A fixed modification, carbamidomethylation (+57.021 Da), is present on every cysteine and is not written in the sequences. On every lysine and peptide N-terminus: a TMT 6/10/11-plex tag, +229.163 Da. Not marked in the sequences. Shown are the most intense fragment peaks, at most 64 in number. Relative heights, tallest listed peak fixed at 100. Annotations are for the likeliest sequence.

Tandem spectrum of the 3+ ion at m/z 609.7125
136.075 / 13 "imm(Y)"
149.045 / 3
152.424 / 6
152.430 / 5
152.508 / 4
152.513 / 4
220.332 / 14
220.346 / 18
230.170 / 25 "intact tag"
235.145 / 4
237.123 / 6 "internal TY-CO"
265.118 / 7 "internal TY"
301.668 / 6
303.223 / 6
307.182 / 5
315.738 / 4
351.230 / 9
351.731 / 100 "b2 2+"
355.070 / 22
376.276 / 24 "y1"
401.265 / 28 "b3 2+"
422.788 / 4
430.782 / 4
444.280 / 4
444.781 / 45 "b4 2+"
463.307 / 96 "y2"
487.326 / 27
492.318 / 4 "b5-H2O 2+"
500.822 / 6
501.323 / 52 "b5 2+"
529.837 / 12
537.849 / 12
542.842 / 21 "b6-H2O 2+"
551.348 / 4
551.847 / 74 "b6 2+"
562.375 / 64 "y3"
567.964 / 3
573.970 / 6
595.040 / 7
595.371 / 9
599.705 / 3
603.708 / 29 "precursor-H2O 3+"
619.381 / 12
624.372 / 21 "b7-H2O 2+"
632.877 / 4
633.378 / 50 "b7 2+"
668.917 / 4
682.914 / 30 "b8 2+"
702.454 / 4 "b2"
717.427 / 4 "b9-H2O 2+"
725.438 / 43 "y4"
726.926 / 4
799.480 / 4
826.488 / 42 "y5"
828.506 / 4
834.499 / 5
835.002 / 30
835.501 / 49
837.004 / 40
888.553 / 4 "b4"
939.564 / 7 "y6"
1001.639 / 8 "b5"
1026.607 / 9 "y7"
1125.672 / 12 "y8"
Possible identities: {"KDVSLTYVSK": 0.99}
Modified residues: only the fixed ones | Molecular formula: C75[13C]12H146N15[15N]3O23 | Precursor mass error: +1.9 ppm | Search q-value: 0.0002 | From protein: Uncharacterized protein (DQK91_10590, A0A6P1ZGX4) | Species: Oceanidesulfovibrio marinus | Measured neutral mass: 1826.116 Da | Order not fixed by the main ion series: K1-D2

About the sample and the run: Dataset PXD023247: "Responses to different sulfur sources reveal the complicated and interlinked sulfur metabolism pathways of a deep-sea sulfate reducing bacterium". Organism: Oceanidesulfovibrio marinus. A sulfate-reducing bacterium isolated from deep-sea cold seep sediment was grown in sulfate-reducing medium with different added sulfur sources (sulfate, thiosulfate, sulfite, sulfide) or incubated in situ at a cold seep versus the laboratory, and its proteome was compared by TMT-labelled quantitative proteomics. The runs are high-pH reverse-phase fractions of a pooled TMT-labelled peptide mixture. Sample details: run type: fraction series; strain: CS1; material: cells. The digest was prepared with trypsin. Instrument and fragmentation method: Q Exactive Plus, HCD.